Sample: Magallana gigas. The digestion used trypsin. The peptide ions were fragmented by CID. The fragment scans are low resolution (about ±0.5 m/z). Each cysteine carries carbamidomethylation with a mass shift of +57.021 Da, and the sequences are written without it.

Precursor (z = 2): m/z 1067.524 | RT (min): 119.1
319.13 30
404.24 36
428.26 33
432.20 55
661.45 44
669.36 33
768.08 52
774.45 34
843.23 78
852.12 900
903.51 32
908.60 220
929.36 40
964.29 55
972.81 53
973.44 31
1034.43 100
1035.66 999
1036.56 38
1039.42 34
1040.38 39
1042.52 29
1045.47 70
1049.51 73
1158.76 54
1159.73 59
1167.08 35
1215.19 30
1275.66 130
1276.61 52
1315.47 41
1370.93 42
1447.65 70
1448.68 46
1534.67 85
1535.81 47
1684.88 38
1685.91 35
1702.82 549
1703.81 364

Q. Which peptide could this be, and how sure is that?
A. (ac)-M(ox)EIPASGDQIMELTGDKLK
Estimated probability: 0.99
Not ruled out: none found

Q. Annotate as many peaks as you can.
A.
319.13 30 b2
404.24 36 a3
428.26 33 n/a
432.20 55 b3
661.45 44 y6
669.36 33 b6-H2O
768.08 52 y14 2+
774.45 34 y7
843.23 78 n/a
852.12 900 y16 2+
903.51 32 y8
908.60 220 y17 2+
929.36 40 n/a
964.29 55 n/a
972.81 53 n/a
973.44 31 n/a
1034.43 100 y9
1035.66 999 n/a
1036.56 38 n/a
1039.42 34 n/a
1040.38 39 n/a
1042.52 29 n/a
1045.47 70 n/a
1049.51 73 n/a
1158.76 54 n/a
1159.73 59 n/a
1167.08 35 n/a
1215.19 30 n/a
1275.66 130 y11
1276.61 52 y11 isotope
1315.47 41 n/a
1370.93 42 n/a
1447.65 70 y13
1448.68 46 y13 isotope
1534.67 85 y14
1535.81 47 y14 isotope
1684.88 38 y16-H2O
1685.91 35 n/a
1702.82 549 y16
1703.81 364 y16 isotope